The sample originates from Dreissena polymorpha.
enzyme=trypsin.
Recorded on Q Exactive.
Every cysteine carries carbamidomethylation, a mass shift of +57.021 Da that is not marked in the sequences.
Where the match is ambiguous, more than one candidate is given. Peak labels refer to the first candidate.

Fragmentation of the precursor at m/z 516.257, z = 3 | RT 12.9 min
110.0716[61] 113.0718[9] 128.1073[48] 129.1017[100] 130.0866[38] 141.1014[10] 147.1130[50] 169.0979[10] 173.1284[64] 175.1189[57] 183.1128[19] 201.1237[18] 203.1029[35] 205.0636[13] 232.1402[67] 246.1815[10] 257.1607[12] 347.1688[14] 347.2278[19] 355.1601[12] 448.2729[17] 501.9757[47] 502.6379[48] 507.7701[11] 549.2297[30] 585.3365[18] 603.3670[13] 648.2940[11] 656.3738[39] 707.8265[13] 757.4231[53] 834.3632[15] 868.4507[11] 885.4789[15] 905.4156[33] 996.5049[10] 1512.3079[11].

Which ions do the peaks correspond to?
129.1017 is y1-H2O, 173.1284 is a2, 110.0716 is immonium H, 757.4231 is y7, 147.1130 is y1, 656.3738 is y6, 130.0866 is y1-NH3, 203.1029 is internal-TT, 347.2278 is y3, 183.1128 is b2-H2O, 201.1237 is b2, 585.3365 is y5, 448.2729 is y4, 885.4789 is y8, 205.0636 is internal-GM(ox), 868.4507 is y8-NH3, 996.5049 is y9-NH3, 246.1815 is y2

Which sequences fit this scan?
VTEGM(ox)QQTAHTTVK
Confidence in the match: very high, 99%
Other possibilities: none in contention

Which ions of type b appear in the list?
b2.

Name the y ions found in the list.
y1, y2, y3, y4, y5, y6, y7 and y8.